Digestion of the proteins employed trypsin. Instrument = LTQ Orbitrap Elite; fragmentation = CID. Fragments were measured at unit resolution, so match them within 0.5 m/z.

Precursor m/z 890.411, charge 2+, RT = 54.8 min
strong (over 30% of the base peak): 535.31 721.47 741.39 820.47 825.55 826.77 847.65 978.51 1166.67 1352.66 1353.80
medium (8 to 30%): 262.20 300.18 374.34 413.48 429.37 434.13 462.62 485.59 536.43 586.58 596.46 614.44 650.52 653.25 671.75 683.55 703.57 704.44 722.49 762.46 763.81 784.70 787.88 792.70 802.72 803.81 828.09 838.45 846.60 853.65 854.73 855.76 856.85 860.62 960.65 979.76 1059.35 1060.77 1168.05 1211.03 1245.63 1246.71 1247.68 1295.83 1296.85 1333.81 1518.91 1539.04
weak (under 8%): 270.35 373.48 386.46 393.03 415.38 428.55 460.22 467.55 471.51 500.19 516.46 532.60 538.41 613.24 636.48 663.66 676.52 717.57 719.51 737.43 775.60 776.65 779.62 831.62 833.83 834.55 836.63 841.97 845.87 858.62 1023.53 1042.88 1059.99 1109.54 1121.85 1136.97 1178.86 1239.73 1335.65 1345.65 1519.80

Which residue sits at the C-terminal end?
Arginine, R.

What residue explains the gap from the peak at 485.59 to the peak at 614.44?
Spacing 128.85 -> glutamate (E), residue mass 129.04.

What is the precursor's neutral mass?
M = (m/z − 1.00728) × 2 = 1778.807 Da.

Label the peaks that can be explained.
262.20: y2, 535.31: y5, 650.52: y6, 721.47: y7, 820.47: y8, 978.51: y10, 1109.54: y11, 1166.67: y12, 1295.83: y13, 1352.66: y14, 300.18: b3, 485.59: b5, 614.44: b6, 960.65: b10, 1245.63: b13, 1518.91: b16, 374.34: y3-NH3, 1335.65: y14-NH3, 467.55: b5-H2O, 596.46: b6-H2O, 653.25: b7-H2O, 536.43: y5 13C, 722.49: y7 13C, 1246.71: b13 13C, 1296.85: y13 13C, 1353.80: y14 13C, 1519.80: b16 13C

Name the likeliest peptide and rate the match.
1. IGEKGEGMSAVADSGESR: firm, 99%

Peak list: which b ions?
b3, b5, b6, b10, b13 and b16.